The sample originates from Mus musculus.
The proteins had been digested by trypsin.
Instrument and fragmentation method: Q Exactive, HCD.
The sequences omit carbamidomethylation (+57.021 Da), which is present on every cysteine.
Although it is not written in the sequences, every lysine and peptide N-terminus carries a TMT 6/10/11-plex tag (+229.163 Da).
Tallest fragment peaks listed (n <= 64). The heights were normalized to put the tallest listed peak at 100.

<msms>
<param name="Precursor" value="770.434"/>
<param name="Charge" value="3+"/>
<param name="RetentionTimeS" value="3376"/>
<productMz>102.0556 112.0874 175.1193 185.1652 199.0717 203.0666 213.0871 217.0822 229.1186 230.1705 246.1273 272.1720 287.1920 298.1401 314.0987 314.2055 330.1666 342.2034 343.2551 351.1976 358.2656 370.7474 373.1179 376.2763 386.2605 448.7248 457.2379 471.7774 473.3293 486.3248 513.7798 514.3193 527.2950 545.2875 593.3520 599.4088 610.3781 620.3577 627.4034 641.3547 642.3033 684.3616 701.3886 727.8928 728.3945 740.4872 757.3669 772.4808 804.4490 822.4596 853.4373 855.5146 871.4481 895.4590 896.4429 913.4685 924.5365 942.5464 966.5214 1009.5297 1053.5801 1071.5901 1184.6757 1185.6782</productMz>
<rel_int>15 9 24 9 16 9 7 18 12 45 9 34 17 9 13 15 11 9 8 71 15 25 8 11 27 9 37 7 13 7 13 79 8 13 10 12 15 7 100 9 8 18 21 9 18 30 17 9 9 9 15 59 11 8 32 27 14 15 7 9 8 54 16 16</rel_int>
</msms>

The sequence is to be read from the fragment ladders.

For the precursor at m/z 770.434 in charge state 3+, the neutral mass is 2308.280 Da.

The y-ion series, read from the C-terminus, with a start of 19.018 (water plus a proton):
y1 175.1193: +156.1015 = R
y2 272.1720: +97.0527 = P
y ion 701.3886: +429.2166 = an unresolved gap
y ion 913.4685: +212.0799 = possibly D + P
How far from the last y ion to MH+? 1395.82 = an unresolved gap

b series, read from the N-terminus, beginning at a proton (1.007):
b1 287.1920: +286.1847 = G with the terminal +229.16
b2 386.2605: +99.0685 = V
b3 514.3193: +128.0588 = Q
b4 627.4034: +113.0841 = L/I
b5 740.4872: +113.0838 = L/I
b6 855.5146: +115.0274 = D
b7 942.5464: +87.0318 = S
b8 1071.5901: +129.0437 = E
b9 1184.6757: +113.0856 = L/I

Between the cleavages of b 1184.6757 and y 913.4685, by the precursor mass: 212.15 = possibly L/I + V

Together the steps give GVQLLDSEL[212.15 Da][212.0799 Da][429.2166 Da]PR, with each open stretch written as its mass. L stands for leucine or isoleucine, which have the same mass.

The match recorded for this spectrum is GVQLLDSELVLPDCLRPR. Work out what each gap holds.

- VL: calculated 212.152, observed 212.15
- PD: calculated 212.080, observed 212.0799
- C(cam)LR: calculated 429.216, observed 429.2166
Total: 2308.278 Da calculated, 2308.280 Da from the precursor.

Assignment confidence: 99%
Fragment matches: {"Imm-E": 102.0556, "Imm-R-NH3": 112.0874, "y1": 175.1193, "int(SE-H2O)": 199.0717, "int(DS)": 203.0666, "int(PD)": 213.0871, "int(SE)": 217.0822, "int(LD)": 229.1186, "cleaved tag": 230.1705, "y2": 272.1720, "b1": 287.1920, "int(SEL)": 330.1666, "int(LLD)": 342.2034, "y5(2+)": 351.1976, "a2": 358.2656, "int(PDC)": 373.1179, "b2": 386.2605, "y7-NH3(2+)": 448.7248, "y7(2+)": 457.2379, "a3": 486.3248, "y8(2+)": 513.7798, "b3": 514.3193, "a4": 599.4088, "b4-NH3": 610.3781, "b4": 627.4034, "int(PDCLR)": 642.3033, "y5-NH3": 684.3616, "y5": 701.3886, "y12(2+)": 727.8928, "b5": 740.4872, "b6": 855.5146, "y7-H2O": 895.4590, "y7-NH3": 896.4429, "y7": 913.4685, "b7-H2O": 924.5365, "b7": 942.5464, "y8-NH3": 1009.5297, "b8-H2O": 1053.5801, "b8": 1071.5901, "b9": 1184.6757, "b9 iso1": 1185.6782}